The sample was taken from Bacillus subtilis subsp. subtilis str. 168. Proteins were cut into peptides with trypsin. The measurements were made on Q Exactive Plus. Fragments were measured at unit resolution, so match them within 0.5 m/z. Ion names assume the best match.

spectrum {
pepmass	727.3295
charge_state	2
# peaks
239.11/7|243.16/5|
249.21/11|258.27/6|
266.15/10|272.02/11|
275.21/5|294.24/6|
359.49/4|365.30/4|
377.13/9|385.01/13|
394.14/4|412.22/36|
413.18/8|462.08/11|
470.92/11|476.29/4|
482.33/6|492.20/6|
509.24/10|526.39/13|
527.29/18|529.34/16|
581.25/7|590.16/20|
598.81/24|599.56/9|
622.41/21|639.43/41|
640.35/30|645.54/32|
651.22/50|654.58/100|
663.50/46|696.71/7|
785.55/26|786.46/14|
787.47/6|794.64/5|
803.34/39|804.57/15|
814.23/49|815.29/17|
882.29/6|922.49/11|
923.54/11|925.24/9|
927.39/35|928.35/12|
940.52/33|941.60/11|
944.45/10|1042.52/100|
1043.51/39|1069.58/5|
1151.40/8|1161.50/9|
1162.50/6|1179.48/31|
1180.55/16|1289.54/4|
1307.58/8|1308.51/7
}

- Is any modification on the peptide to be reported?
  Modified: yes (cyclisation to pyroglutamate on the N-terminus and carbamidomethylation on C2).

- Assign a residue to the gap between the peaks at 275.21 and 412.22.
  The peaks are 137.01 apart, matching histidine (H) with residue mass 137.06.

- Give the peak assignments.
  258.27 [y2-NH3+], 272.02 [b2+], 275.21 [y2+], 385.01 [b3+], 394.14 [y3-H2O+], 412.22 [y3+], 413.18 [y3+ 13C], 470.92 [y7++], 509.24 [y4-H2O+], 526.39 [y8-H2O++], 527.29 [y4+], 622.41 [y5-H2O+], 640.35 [y5+], 651.22 [b5+], 803.34 [y6+], 814.23 [b6+], 815.29 [b6+ 13C], 922.49 [y7-H2O+], 927.39 [b7+], 928.35 [b7+ 13C], 940.52 [y7+], 941.60 [y7+ 13C], 1042.52 [b8+], 1043.51 [b8+ 13C], 1069.58 [y8+], 1151.40 [a9+], 1161.50 [b9-H2O+], 1179.48 [b9+], 1180.55 [b9+ 13C], 1289.54 [b10-H2O+], 1307.58 [b10+], 1308.51 [b10+ 13C]

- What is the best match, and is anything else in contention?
  [-17.0265]-QC[+57.0215]LEHYLDHQK - 0.99